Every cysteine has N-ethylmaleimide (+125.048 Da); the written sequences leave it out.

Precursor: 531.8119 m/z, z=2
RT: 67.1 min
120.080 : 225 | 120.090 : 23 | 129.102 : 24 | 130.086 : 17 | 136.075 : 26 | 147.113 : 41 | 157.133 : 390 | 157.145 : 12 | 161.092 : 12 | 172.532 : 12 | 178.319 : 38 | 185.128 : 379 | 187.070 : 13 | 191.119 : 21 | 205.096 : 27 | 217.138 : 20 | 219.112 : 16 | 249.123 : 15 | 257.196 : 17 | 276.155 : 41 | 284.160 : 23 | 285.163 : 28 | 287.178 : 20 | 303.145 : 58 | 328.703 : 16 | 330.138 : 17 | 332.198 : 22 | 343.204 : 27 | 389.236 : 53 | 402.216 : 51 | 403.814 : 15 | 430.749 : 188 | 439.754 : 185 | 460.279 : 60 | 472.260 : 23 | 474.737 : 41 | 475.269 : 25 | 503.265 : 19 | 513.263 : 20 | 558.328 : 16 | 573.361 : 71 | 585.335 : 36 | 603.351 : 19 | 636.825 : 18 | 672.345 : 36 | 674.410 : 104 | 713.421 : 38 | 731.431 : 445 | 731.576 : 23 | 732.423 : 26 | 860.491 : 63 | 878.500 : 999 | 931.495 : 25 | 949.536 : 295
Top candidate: LAFGTLALEK
Estimated probability: 0.99
Chemical formula: C50H83N11O14; Monoisotopic mass: 1061.6121 Da; Matched intensity: 85%; Specificity: one end was not made by the enzyme
Fragment matches: imm F = 120.080, y1-18 = 129.102, y1-17 = 130.086, y1 = 147.113, a2 = 157.133, b2 = 185.128, internal-AF-28 = 191.119, internal-FG = 205.096, internal-AF = 219.112, y2 = 276.155, y6-18^2 = 328.703, b3 = 332.198, y3 = 389.236, y8-18^2 = 430.749, y8^2 = 439.754, y4 = 460.279, b5-18 = 472.260, y9^2 = 475.269, y5 = 573.361, b6-18 = 585.335, b6 = 603.351, y6 = 674.410, y7-18 = 713.421, y7 = 731.431, y8-18 = 860.491, y8 = 878.500, y9 = 949.536

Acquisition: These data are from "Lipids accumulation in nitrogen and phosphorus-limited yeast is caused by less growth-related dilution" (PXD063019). Species listed for the study: Yarrowia lipolytica and Rhodotorula toruloides. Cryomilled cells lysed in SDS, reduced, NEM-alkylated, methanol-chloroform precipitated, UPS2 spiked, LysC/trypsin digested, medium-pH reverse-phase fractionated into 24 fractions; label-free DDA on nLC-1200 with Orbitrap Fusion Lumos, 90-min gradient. The peptides result from digestion with trypsin. Precursors were fragmented using HCD.